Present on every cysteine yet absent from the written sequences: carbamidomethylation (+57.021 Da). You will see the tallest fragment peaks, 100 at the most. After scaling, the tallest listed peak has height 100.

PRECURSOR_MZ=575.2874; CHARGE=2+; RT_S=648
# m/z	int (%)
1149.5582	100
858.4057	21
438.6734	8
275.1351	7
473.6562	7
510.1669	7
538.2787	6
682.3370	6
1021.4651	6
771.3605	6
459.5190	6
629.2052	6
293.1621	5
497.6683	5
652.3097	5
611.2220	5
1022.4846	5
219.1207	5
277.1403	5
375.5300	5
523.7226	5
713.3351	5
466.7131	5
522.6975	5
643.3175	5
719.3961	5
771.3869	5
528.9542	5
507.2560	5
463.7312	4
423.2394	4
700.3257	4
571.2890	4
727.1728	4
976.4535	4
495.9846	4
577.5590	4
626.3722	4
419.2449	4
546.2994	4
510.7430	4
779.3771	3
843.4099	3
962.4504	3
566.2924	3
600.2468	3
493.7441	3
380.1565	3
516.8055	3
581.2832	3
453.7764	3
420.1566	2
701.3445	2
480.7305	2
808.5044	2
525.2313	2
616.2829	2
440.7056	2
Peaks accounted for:
m/z 571.2890: y(5)+
m/z 700.3257: y(6)+
m/z 771.3869: y(7)+
m/z 858.4057: y(8)+
m/z 1021.4651: y(9)+
m/z 277.1403: y(5)-H2O++
m/z 682.3370: y(6)-H2O+
m/z 275.1351: b(2)-NH3+
m/z 1149.5582: precursor+
Candidate: KYSAEASTHR
Assignment confidence: near certain, 99%
Next best: -
PTMs: none
Chemical formula: C48H76N16O17
Calculated mass: 1148.5574 Da
From protein: Uncharacterized protein (CCNA_00318, A0A0H3C499)
Organism: Caulobacter vibrioides
Observed mass: 1148.560 Da
Order not fixed by the main ion series: A6-R10

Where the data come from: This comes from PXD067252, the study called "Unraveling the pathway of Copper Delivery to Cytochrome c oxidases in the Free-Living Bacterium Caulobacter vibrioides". Species sampled: Caulobacter vibrioides NA1000. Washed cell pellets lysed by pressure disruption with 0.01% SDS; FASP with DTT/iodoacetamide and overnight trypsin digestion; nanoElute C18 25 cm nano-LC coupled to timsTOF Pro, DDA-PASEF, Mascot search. Sample details: strain: NA1000; material: whole cells. Digestion protease: trypsin. Note that the instrument was timsTOF Pro.